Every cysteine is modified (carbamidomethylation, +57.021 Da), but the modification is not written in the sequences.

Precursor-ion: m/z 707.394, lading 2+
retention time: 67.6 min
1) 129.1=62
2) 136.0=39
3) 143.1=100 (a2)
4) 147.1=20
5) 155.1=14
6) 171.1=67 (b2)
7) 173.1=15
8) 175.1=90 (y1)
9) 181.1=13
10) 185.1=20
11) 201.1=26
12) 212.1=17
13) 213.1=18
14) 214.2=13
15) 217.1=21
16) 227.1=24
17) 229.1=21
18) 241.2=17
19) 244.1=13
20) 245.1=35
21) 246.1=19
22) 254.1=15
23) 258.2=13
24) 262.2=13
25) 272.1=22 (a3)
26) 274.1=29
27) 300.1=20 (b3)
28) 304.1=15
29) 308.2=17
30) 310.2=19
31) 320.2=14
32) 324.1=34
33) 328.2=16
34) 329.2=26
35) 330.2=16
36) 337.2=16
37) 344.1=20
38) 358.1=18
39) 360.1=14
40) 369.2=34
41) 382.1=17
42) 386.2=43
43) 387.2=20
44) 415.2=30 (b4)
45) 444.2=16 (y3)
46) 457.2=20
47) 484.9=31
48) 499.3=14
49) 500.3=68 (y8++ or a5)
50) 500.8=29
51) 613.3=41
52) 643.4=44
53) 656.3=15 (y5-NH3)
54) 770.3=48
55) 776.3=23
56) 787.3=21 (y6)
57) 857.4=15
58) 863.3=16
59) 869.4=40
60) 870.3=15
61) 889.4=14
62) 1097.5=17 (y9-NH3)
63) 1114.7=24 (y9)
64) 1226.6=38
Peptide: AVEDLVNTQIRR [0.99]
Modifications: none
Chemical formula: C59H104N20O20
Calculated monoisotopic mass: 1412.7736 Da
Bond coverage: 6 of 11
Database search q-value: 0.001
Order not shown by the fragments: A1-V2, L5-V6, N7-Q9, I10-R11

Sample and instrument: The sample was sourced from Escherichia coli. The sample: material: cells. Proteins were cut into peptides with trypsin. The instrument used was Orbitrap Fusion Lumos. The fragment scans are low resolution (about ±0.5 m/z).